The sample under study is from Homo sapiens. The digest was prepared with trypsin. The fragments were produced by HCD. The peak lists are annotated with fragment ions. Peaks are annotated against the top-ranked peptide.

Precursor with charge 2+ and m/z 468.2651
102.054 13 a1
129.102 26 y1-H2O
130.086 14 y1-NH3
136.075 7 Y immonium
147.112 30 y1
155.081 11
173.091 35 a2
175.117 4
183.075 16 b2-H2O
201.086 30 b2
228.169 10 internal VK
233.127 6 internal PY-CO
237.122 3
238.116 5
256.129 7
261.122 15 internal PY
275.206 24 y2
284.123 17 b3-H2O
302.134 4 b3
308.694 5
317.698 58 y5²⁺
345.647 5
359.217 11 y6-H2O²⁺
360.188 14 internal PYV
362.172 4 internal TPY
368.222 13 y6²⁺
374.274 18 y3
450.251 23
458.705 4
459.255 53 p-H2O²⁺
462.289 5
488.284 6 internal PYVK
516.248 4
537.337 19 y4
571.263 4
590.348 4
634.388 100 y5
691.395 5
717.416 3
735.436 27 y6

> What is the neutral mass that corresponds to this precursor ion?
Evaluating 2 × (m/z − 1.00728) gives 934.516 Da.

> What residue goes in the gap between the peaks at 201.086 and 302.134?
Difference 101.048, in line with threonine (T) (residue mass 101.048).

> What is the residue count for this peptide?
Length: 8 residues.

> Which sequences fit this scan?
EATPYVKK
Assignment confidence: 99%
Competing matches: -

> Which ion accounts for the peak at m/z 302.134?
The peak at m/z 302.134 is assigned to b3, which represents the first 3 residues (EAT), charge 1+.

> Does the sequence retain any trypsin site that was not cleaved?
No cut occurred after K7, so the count is 1.

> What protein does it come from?
Beta-1-syntrophin (SNTB1, Q13884), residues 196 to 203.